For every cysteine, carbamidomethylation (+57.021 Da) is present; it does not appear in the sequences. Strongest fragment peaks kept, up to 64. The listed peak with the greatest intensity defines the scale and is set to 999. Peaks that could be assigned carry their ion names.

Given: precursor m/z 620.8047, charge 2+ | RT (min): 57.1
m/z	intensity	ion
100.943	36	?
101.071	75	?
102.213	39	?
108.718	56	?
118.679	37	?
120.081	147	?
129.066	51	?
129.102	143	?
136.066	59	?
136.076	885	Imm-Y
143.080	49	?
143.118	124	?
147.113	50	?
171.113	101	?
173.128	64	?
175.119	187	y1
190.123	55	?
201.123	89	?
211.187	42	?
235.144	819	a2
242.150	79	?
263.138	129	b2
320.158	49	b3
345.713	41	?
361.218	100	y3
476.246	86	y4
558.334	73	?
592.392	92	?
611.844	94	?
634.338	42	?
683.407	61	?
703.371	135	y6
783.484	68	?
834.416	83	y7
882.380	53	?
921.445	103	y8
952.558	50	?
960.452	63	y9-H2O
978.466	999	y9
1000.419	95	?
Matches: {"YVGSMNIDSVR": "99%"}
Formula: C52H85N15O18S
Calculated mass: 1239.5918 Da
Precursor mass error: +2.5 ppm
Share of listed intensity explained: 65%
Backbone bonds with an ion: 7 of 10
Source protein: Phosphatidic acid phosphatase type 2/haloperoxidase domain-containing protein (AXG93_2619s1010, A0A176VMI8)
Residues: 97-107
Measured neutral mass: 1239.595 Da
Residues whose order the peaks leave open: Y1-V2, N6-I7, S9-V10

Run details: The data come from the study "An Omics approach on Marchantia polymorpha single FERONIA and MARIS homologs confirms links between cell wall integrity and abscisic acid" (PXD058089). The sample analysed here came from Marchantia polymorpha. For digestion, trypsin was used. Fragment spectra were generated by HCD and measured on Q Exactive Plus.